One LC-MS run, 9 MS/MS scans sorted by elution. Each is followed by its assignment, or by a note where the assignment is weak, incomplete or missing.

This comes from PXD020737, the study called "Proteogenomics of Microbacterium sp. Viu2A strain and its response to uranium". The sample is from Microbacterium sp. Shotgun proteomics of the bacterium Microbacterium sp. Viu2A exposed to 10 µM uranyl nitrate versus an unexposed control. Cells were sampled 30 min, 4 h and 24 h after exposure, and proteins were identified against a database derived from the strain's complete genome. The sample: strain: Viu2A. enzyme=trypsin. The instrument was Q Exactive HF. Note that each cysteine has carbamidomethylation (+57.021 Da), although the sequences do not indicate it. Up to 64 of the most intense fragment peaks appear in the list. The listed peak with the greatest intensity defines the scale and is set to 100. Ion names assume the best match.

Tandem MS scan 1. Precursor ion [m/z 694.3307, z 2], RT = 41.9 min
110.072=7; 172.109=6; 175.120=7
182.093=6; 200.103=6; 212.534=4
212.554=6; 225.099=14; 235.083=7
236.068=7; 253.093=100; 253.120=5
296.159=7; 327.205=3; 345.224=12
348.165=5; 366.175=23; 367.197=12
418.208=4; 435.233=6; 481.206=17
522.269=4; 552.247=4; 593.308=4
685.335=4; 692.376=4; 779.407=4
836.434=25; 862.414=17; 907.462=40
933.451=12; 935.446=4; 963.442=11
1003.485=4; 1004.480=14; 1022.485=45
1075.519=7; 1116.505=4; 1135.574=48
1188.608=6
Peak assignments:
175.120,y1+
435.233,y3+
522.269,y4+
593.308,y5+
692.376,y6+
779.407,y7+
836.434,y8+
907.462,y9+
1022.485,y10+
1135.574,y11+
253.093,b2+
366.175,b3+
481.206,b4+
552.247,b5+
418.208,y3-NH3+
1004.480,y10-H2O+
235.083,b2-H2O+
348.165,b3-H2O+
225.099,a2+
685.335,precursor-H2O++
110.072,imm. H
Peptide: DHLDAGSVASPYR
Confidence: very likely, 90%
Competing matches: -
Calculated monoisotopic mass: 1386.6528 Da
Error: -4.3 ppm
Matched intensity: 73%
Stretches of unproven order: D1-H2, P11-Y12

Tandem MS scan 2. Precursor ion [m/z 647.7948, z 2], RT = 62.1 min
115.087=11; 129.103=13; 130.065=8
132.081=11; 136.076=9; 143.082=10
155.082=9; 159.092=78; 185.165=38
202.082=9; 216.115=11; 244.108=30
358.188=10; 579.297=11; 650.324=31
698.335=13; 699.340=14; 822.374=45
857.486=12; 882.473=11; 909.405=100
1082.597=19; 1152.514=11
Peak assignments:
579.297,y5+
650.324,y6+
822.374,y8+
909.405,y9+
1152.514,y11+
143.082,b2+
115.087,a2+
216.115,int. GW-CO
244.108,int. GW
159.092,imm. W
Peptide: AAGWSGDAEAFGR
Confidence: very likely, 90%
Competing matches: -
Calculated monoisotopic mass: 1293.5738 Da
Error: +1.0 ppm
Matched intensity: 66%
Stretches of unproven order: G3-W4, G6-D7, E9-R13

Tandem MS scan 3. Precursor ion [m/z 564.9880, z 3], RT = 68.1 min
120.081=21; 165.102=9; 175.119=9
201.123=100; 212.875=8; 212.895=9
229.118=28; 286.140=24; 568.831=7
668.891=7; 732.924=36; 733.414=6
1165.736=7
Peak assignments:
175.119,y1+
568.831,y11++
668.891,y13++
732.924,y15++
229.118,b2+
286.140,b3+
201.123,a2+
Peptide: DLGASLGVGGHLTALRR
Confidence: very likely, 90%
Competing matches: -
Calculated monoisotopic mass: 1691.9431 Da
Error: -0.5 ppm
Matched intensity: 78%
Stretches of unproven order: D1-L2, S5-L6, G7-R16

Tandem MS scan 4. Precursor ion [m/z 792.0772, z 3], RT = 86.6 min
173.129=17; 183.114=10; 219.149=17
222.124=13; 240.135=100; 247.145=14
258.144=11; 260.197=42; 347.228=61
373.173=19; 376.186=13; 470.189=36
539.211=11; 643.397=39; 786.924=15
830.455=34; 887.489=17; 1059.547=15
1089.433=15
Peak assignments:
260.197,y2+
347.228,y3+
643.397,y12++
786.924,y15++
830.455,y16++
258.144,b2+
373.173,b3+
1089.433,b10+
240.135,b2-H2O+
470.189,b4-H2O+
Peptide: EKDDNLSGDDVREGLTAVISIK
Confidence: very likely, 90%
Competing matches: -
Calculated monoisotopic mass: 2373.2023 Da
Error: +3.1 ppm
Matched intensity: 74%
Stretches of unproven order: E1-K2, D4-L6, G8-D10, V11-I19, I21-K22

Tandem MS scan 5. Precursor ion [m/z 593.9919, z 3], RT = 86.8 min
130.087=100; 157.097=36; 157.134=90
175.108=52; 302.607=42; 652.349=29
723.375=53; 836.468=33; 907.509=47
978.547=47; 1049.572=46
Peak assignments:
652.349,y5+
723.375,y6+
836.468,y7+
907.509,y8+
978.547,y9+
1049.572,y10+
130.087,y1-NH3+
175.108,a2+
Peptide: TTTSINLAAALAEYGRK
Confidence: very likely, 90%
Competing matches: -
Calculated monoisotopic mass: 1778.9527 Da
Error: +0.7 ppm
Matched intensity: 71%
Stretches of unproven order: T1-L7, E13-K17

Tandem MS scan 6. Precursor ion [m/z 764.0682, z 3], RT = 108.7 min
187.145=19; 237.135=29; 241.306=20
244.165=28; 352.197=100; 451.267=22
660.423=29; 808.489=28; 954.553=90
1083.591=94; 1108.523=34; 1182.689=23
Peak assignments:
244.165,y2+
660.423,y5+
954.553,y7+
1083.591,y8+
352.197,b3+
451.267,b4+
1108.523,b10+
187.145,a2+
237.135,int. HV
Peptide: TLHVIDAENDVEFFFLRPK
Confidence: very likely, 90%
Competing matches: -
Calculated monoisotopic mass: 2289.1794 Da
Error: +1.5 ppm
Matched intensity: 86%
Stretches of unproven order: T1-H3, I5-D10, F15-R17, P18-K19

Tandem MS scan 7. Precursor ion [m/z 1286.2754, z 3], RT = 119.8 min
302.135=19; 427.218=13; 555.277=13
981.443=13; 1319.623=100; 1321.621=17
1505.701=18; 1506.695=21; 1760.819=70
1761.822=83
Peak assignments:
1319.623,y11+
1505.701,y12+
1760.819,y15+
427.218,b4-H2O+
555.277,b6-H2O+
302.135,int. TEA
1506.695,y12+ M+1
1761.822,y15+ M+1
Peptide: TLTEAGPLYTGLAQGDVDMYPSAWPELTHATYMEK
Confidence: toss-up, 60%
Competing matches: -

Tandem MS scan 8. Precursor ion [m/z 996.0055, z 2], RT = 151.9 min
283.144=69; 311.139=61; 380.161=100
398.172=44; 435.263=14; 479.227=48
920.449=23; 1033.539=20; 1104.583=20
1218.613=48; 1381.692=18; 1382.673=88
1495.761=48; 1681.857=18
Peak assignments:
920.449,y8+
1033.539,y9+
1104.583,y10+
1218.613,y11+
1381.692,y12+
311.139,b2+
398.172,b3+
380.161,b3-H2O+
479.227,b4-H2O+
283.144,a2+
Peptide: FYSVIYNAIDEIESSLK
Confidence: very likely, 90%
Competing matches: -
Calculated monoisotopic mass: 1989.9935 Da
Error: +1.5 ppm
Matched intensity: 73%
Stretches of unproven order: F1-Y2, V4-I5, D10-K17

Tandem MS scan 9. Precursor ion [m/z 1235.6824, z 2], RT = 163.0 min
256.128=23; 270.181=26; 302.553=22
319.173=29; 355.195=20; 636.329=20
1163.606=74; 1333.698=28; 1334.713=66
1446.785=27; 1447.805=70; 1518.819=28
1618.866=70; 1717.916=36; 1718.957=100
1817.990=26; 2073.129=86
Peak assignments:
319.173,y3+
1163.606,y11+
1333.698,y13+
1446.785,y14+
1618.866,y16+
1717.916,y17+
270.181,b3+
636.329,b7-H2O+
256.128,int. PGT
355.195,int. PGTV
Peptide: GIVEPGTVVTALVAGGEEVFLLGSR
Confidence: very likely, 90%
Competing matches: -
Calculated monoisotopic mass: 2469.3479 Da
Error: +1.0 ppm
Matched intensity: 47%
Stretches of unproven order: G1-V3, E4-V8, T10-A11, V13-A14, G15-L22, G23-R25